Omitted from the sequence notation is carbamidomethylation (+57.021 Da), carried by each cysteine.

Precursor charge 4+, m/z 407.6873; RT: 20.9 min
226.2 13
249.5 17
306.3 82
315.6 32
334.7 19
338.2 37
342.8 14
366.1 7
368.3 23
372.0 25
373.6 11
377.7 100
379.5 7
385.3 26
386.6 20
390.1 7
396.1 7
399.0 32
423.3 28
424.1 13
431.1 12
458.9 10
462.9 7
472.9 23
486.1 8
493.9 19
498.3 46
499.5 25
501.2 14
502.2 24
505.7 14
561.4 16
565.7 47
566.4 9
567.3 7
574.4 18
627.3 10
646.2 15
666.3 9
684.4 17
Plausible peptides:
1) IEDHVHNVGECYR, probability 99%
Modifications: only the fixed ones | Molecular formula: C68H102N22O23S | Calculated monoisotopic mass: 1626.7209 Da | Mass error: -0.5 ppm | Bond coverage: 7 of 12 | Protein match: Valine--tRNA ligase (valS, A0A6N3GAX4) | Residues: 337-349 | Protein's organism: Eubacterium limosum | Observed mass: 1626.720 Da
Fragment assignments:
226.2 13 n/a
249.5 17 n/a
306.3 82 n/a
315.6 32 b8^3
334.7 19 n/a
338.2 37 y2
342.8 14 y5^2
366.1 7 b6^2
368.3 23 n/a
372.0 25 n/a
373.6 11 n/a
377.7 100 b10^3
379.5 7 n/a
385.3 26 n/a
386.6 20 n/a
390.1 7 n/a
396.1 7 n/a
399.0 32 n/a
423.3 28 b7^2
424.1 13 n/a
431.1 12 n/a
458.9 10 n/a
462.9 7 y11^3
472.9 23 b8^2
486.1 8 n/a
493.9 19 n/a
498.3 46 y3
499.5 25 n/a
501.2 14 b9^2
502.2 24 n/a
505.7 14 n/a
561.4 16 n/a
565.7 47 b10^2
566.4 9 n/a
567.3 7 n/a
574.4 18 n/a
627.3 10 y4
646.2 15 b11^2
666.3 9 y5-H2O
684.4 17 y5

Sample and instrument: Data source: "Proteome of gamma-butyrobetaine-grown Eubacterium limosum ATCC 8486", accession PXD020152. The sample originates from Eubacterium limosum. Sample details: strain: ATCC 8486; genome: CP019962.1; material: cells; treatment: gamma-butyrobetaine as growth substrate; dose: 50 mM; medium: defined anaerobic low salt medium. The digestion used trypsin. The spectra were recorded on Orbitrap Fusion. The fragment scans are low resolution (about ±0.5 m/z).